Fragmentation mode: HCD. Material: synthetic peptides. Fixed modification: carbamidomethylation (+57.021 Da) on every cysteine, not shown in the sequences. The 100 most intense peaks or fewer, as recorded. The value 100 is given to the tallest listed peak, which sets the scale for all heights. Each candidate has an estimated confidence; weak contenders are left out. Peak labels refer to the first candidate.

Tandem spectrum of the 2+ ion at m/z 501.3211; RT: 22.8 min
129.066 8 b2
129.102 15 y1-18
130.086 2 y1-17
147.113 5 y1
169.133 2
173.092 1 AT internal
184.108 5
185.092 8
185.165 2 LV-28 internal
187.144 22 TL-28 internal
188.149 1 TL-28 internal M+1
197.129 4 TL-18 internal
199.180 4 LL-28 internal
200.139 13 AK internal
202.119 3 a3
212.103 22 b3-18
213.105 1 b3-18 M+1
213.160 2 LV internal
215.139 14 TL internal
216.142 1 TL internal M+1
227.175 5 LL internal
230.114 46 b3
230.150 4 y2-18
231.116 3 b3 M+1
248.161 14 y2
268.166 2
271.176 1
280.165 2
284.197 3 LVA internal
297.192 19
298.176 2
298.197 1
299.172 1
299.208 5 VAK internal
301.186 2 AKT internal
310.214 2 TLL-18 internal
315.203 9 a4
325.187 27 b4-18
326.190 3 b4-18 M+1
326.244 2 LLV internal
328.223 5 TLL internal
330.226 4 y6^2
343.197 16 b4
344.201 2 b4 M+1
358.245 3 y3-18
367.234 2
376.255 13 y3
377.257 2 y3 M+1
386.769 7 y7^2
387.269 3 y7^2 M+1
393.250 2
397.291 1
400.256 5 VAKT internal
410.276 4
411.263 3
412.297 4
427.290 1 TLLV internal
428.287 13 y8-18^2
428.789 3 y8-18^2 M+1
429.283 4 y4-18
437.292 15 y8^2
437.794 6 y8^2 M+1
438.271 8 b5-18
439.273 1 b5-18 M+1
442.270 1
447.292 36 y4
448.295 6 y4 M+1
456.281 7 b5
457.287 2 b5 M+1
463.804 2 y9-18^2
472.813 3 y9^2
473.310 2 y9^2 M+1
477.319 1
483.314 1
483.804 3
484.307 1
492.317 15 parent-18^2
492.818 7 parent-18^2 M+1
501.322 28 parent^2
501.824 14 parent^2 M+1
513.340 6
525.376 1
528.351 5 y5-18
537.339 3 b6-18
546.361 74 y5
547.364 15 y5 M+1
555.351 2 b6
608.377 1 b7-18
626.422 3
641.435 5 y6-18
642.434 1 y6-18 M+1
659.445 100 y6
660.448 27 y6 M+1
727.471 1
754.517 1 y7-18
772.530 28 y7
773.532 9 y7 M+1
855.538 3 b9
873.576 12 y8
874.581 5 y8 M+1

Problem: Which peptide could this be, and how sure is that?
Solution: GATLLVAKTK 0.99

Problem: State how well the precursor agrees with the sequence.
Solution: The computed m/z is 501.3213; the error is therefore -0.4 ppm.